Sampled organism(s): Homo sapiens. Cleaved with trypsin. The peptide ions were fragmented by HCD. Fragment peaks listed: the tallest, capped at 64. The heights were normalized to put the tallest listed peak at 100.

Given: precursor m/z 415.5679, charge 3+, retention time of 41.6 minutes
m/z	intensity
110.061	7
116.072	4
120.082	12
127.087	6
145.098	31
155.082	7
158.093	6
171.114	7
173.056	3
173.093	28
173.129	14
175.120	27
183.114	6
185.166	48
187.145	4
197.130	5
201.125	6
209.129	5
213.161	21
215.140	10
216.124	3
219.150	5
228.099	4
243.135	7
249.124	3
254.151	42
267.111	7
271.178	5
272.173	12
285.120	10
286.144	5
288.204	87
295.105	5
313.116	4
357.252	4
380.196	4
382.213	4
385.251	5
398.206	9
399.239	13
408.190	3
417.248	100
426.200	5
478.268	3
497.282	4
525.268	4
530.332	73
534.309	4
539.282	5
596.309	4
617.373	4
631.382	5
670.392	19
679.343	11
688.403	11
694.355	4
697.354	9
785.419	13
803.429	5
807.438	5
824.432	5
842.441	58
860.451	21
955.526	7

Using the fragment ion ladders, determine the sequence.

The precursor is at m/z 415.5679, its charge is 3+, and its neutral mass is 1243.682 Da.

The y series goes from the C-terminus, and its starting value is water plus a proton (19.018):
y1 175.120: +156.102 = R
y2 288.204: +113.084 = L/I
y3 417.248: +129.044 = E
y4 530.332: +113.084 = L/I
y5 631.382: +101.050 = T
y6 688.403: +57.021 = G
y7 803.429: +115.026 = D
y8 860.451: +57.022 = G
Beyond the last y ion, up to the whole peptide (MH+): 384.24 = a gap of unknown composition

Partial sequence: [384.24]GDGTLELR. Leu and Ile weigh the same, so both are written L.

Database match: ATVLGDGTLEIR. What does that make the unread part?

- ATVL: calculated 384.237, observed 384.24
The peptide's calculated mass is 1243.677 Da.

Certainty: 0.99
Peak assignments: a2 (145.10), b2-H2O (155.08), y1-NH3 (158.09), internal LG (171.11), internal GD (173.06), b2 (173.09), internal TV-CO (173.13), y1 (175.12), internal TV-H2O (183.11), internal VL-CO (185.17), internal TL-CO (187.15), internal TL-H2O (197.13), internal TV (201.13), y3++ (209.13), internal VL (213.16), internal TL (215.14), internal LE (243.14), b3-H2O (254.15), y2-NH3 (271.18), internal LGD (286.14), y2 (288.20), y3-H2O (399.24), y3 (417.25), y9-H2O++ (478.27), y4 (530.33), b6-H2O (539.28), b7-H2O (596.31), y5 (631.38), y6-H2O (670.39), y6 (688.40), b8-H2O (697.35), y7-H2O (785.42), y7 (803.43), y8-H2O (842.44), y8 (860.45), y9-H2O (955.53)